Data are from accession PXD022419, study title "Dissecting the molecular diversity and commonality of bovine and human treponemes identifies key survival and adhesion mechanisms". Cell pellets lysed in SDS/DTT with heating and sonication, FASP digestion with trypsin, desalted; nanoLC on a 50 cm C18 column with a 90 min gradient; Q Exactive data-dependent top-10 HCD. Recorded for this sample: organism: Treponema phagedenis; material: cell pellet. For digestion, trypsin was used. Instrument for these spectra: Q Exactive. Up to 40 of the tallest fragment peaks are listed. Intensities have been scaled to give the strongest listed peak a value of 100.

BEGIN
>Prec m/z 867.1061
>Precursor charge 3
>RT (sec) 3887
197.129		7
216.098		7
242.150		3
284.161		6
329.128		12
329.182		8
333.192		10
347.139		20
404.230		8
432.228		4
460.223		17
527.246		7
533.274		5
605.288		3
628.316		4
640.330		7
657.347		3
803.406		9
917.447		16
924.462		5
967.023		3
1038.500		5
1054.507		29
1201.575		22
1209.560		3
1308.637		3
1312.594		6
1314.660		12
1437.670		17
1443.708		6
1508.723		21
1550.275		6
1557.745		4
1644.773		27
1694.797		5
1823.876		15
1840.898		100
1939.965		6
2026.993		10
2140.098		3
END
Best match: MSQLISVPVSNELFHNGNVEAWK
Confidence: very high, 99%
Chemical formula: C116H179N31O35S
Monoisotopic mass: 2598.2901 Da
Error: +2.5 ppm
Cleavages seen: 16 of 22
Residues whose order the peaks leave open: M1-Q3, P8-V9, G17-V19, W22-K23
Identified fragments:
* 1840.898 = y16
* 1054.507 = y9
* 1644.773 = y14
* 1201.575 = y10
* 347.139 = b3
* 460.223 = b4
* 917.447 = y8
* 1823.876 = y16-NH3
* 329.128 = b3-H2O
* 1314.660 = y11
* 333.192 = y2
* 2026.993 = y18
* 803.406 = y7
* 329.182 = internal-SQL
* 404.230 = y3
* 216.098 = internal-SQ
* 640.330 = internal-PVSNEL
* 527.246 = internal-PVSNE
* 197.129 = internal-VP
* 1443.708 = y12
* 1939.965 = y17
* 284.161 = internal-SVP
* 533.274 = y4
* 432.228 = a4
* 1557.745 = y13
* 2140.098 = y19
* 242.150 = internal-QL